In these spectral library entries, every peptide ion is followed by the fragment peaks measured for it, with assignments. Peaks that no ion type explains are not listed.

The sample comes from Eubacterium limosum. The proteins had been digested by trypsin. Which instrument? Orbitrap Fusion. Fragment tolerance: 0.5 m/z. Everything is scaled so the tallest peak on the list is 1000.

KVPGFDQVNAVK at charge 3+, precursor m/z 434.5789
Peak: 129.15 / 63 y1-H2O | Peak: 147.12 / 213 y1 | Peak: 228.19 / 332 b2 | Peak: 246.20 / 121 y2 | Peak: 322.91 / 291 b6²⁺ | Peak: 329.86 / 144 y6²⁺ | Peak: 386.92 / 1000 b7²⁺ | Peak: 414.27 / 149 y4-NH3
Peak: 427.27 / 163 b8-H2O²⁺ | Peak: 431.18 / 59 y4 | Peak: 493.40 / 131 b9²⁺ | Peak: 529.18 / 657 b5 or b10²⁺ | Peak: 537.95 / 912 y10²⁺ | Peak: 578.49 / 748 b11²⁺ | Peak: 644.44 / 148 b6 | Peak: 658.37 / 144 y6
Peak: 772.54 / 71 b7 | Peak: 773.47 / 90 y7
P(correct): 0.99

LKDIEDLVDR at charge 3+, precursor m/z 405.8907
Peak: 242.28 / 67 b2 | Peak: 251.66 / 217 y4²⁺ | Peak: 290.17 / 546 y2 | Peak: 300.20 / 168 b5²⁺ or y5-H2O²⁺ | Peak: 309.22 / 141 y5²⁺ | Peak: 357.81 / 361 b6²⁺ | Peak: 389.29 / 1000 y3 | Peak: 400.11 / 637 prec-H2O³⁺
Peak: 414.38 / 241 b7²⁺ | Peak: 463.87 / 149 b8²⁺ | Peak: 470.43 / 60 b4 | Peak: 487.64 / 92 y8²⁺ | Peak: 502.44 / 68 y4 | Peak: 552.13 / 120 y9²⁺ | Peak: 599.36 / 153 b5 | Peak: 600.16 / 44 b5 iso1
Peak: 617.41 / 137 y5 | Peak: 714.40 / 246 b6 | Peak: 827.60 / 168 b7
P(correct): 0.99

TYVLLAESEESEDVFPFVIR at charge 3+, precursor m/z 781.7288
Peak: 288.24 / 91 y2 | Peak: 316.26 / 105 y5²⁺ | Peak: 387.31 / 69 y3 | Peak: 389.86 / 202 y6²⁺ | Peak: 534.48 / 120 y4 | Peak: 572.44 / 71 b5-H2O | Peak: 590.42 / 197 b5 | Peak: 605.00 / 129 y10²⁺
Peak: 631.42 / 1000 y5 | Peak: 632.47 / 390 y5 iso1 | Peak: 661.36 / 191 b6 | Peak: 662.44 / 73 b6 iso1 | Peak: 760.53 / 187 y6-H2O | Peak: 761.48 / 207 y6-NH3 | Peak: 762.54 / 116 y6-NH3 iso1 | Peak: 778.62 / 373 y6
Peak: 790.36 / 116 b7 | Peak: 841.91 / 121 y14²⁺ | Peak: 857.22 / 708 b15²⁺ | Peak: 877.55 / 428 y7 or b8 | Peak: 905.44 / 116 b16²⁺ | Peak: 990.77 / 82 y17²⁺ | Peak: 992.58 / 172 y8 | Peak: 993.70 / 60 y8 iso1
Peak: 1040.45 / 198 y18²⁺ | Peak: 1085.48 / 118 b19²⁺ | Peak: 1466.74 / 336 y12 or b13 | Peak: 1565.79 / 146 b14 | Peak: 1712.69 / 72 b15 | Peak: 1713.88 / 82 b15 iso1
P(correct): 0.99

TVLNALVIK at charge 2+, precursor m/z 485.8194
Peak: 173.10 / 265 a2 | Peak: 201.11 / 243 b2 | Peak: 260.27 / 26 y2 | Peak: 314.27 / 30 b3 | Peak: 359.25 / 34 y3 | Peak: 472.29 / 52 y4 | Peak: 476.88 / 170 prec-H2O²⁺ | Peak: 543.40 / 76 y5
Peak: 657.46 / 171 y6 | Peak: 658.39 / 56 y6 iso1 | Peak: 694.29 / 97 b7-NH3 | Peak: 695.42 / 44 b7-NH3 iso1 | Peak: 770.45 / 1000 y7 | Peak: 771.49 / 433 y7 iso1 | Peak: 807.40 / 22 b8-NH3 | Peak: 824.53 / 24 b8
P(correct): 0.99

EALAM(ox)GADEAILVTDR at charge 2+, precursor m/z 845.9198
Peak: 296.10 / 47 b3-H2O | Peak: 367.10 / 83 b4-H2O | Peak: 385.29 / 53 b4 | Peak: 391.18 / 919 y3 | Peak: 392.15 / 97 y3 iso1 | Peak: 490.25 / 597 y4 | Peak: 491.28 / 103 y4 iso1 | Peak: 514.20 / 161 b5-H2O
Peak: 532.15 / 78 b5 | Peak: 571.29 / 93 b6-H2O or y11-H2O²⁺ | Peak: 603.30 / 1000 y5 | Peak: 604.22 / 253 y5 iso1 | Peak: 642.24 / 132 b7-H2O | Peak: 654.01 / 96 y12²⁺ | Peak: 660.36 / 57 b7 | Peak: 689.42 / 268 y13²⁺
Peak: 716.44 / 260 y6 | Peak: 717.33 / 56 y6 iso1 | Peak: 745.82 / 141 y14²⁺ | Peak: 757.32 / 60 b8-H2O | Peak: 775.29 / 107 b8 | Peak: 787.49 / 227 y7 | Peak: 788.49 / 65 y7 iso1 | Peak: 836.78 / 109 prec-H2O²⁺
Peak: 886.32 / 87 b9-H2O | Peak: 904.36 / 66 b9 | Peak: 905.38 / 41 b9 iso1 | Peak: 916.44 / 153 y8 | Peak: 917.37 / 40 y8 iso1 | Peak: 957.34 / 266 b10-H2O | Peak: 958.35 / 84 b10-H2O iso1 | Peak: 975.33 / 126 b10
Peak: 976.44 / 65 b10 iso1 | Peak: 1031.46 / 322 y9 | Peak: 1032.52 / 83 y9 iso1 | Peak: 1070.42 / 309 b11-H2O | Peak: 1071.43 / 143 b11-H2O iso1 | Peak: 1088.41 / 479 b11 | Peak: 1089.40 / 180 b11 iso1 | Peak: 1102.56 / 108 y10
Peak: 1159.53 / 724 y11 | Peak: 1160.47 / 318 y11 iso1 | Peak: 1183.47 / 223 b12-H2O | Peak: 1184.47 / 124 b12-H2O iso1 | Peak: 1201.50 / 370 b12 | Peak: 1202.55 / 130 b12 iso1 | Peak: 1282.64 / 232 b13-H2O | Peak: 1283.65 / 83 b13-H2O iso1
Peak: 1300.53 / 588 b13 | Peak: 1301.54 / 254 b13 iso1 | Peak: 1306.64 / 281 y12 | Peak: 1307.59 / 120 y12 iso1 | Peak: 1377.61 / 117 y13 | Peak: 1378.56 / 62 y13 iso1
P(correct): 0.99